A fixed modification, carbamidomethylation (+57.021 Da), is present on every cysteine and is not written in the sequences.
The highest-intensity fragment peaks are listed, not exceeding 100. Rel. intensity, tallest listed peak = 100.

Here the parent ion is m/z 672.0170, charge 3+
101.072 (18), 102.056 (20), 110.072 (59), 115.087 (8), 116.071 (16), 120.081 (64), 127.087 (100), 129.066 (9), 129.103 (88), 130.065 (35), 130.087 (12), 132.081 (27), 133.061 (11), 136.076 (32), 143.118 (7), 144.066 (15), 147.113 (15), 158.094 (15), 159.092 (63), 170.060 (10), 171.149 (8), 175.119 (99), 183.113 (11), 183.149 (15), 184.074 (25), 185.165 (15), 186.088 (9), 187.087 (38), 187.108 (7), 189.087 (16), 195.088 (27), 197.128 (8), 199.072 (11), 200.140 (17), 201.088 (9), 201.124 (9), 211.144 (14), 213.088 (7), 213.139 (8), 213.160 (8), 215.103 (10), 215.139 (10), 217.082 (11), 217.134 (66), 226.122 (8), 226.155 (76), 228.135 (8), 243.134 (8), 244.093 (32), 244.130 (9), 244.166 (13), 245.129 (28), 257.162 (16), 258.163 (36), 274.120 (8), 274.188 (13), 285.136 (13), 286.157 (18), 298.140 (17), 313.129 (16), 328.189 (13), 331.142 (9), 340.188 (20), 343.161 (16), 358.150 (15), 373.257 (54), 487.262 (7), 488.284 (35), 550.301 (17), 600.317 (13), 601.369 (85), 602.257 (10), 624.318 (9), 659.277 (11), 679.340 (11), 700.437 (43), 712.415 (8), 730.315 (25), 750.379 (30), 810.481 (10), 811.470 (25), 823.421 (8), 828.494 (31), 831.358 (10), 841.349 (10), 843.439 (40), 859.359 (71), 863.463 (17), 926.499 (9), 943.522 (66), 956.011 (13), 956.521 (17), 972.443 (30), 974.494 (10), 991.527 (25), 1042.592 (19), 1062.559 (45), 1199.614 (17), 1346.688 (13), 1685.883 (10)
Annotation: {"y1": 175.119, "y5": 601.369, "b8": 859.359, "y8": 943.522, "immonium H": 110.072, "y3": 373.257, "y6": 700.437, "y4": 488.284, "immonium Y": 136.076, "y7": 828.494, "b9": 972.443, "b2": 195.088, "y7-NH3": 811.470, "b7": 730.315, "immonium E": 102.056, "y9": 1042.592, "immonium Q": 101.072, "y2-NH3": 257.162, "int VDQ": 343.161, "b3": 358.150, "y1-NH3": 158.094, "int LVD": 328.189, "y2": 274.188, "b6": 659.277, "b8-H2O": 841.349, "b5": 602.257, "y7-H2O": 810.481, "y8-NH3": 926.499}
Plausible peptides:
#1 GHYTE[+14.0157]GAELVDQVLDVVR | highly likely, 85%
#2 none of these | less likely, 15%
Modifications: methylation on E5
Molecular formula: C88H140N24O30
Monoisotopic mass: 2013.0167 Da
Error: +6.2 ppm
Matched intensity: 38%
Organism: Neurospora crassa
Measured neutral mass: 2013.029 Da
Order taken from the database: G1-H2, T4-E5

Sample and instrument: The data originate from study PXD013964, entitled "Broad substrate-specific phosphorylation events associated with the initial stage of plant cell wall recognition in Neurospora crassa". The sample was sourced from Neurospora crassa. Sample details: strain: FGSC 2489; genotype: wild type; medium: Vogel's salts, pre-grown on 2% sucrose; treatment: D-galacturonic acid + L-rhamnose; dose: 1 mM each; time: 2 minute. For digestion, trypsin was used. Run on Q Exactive.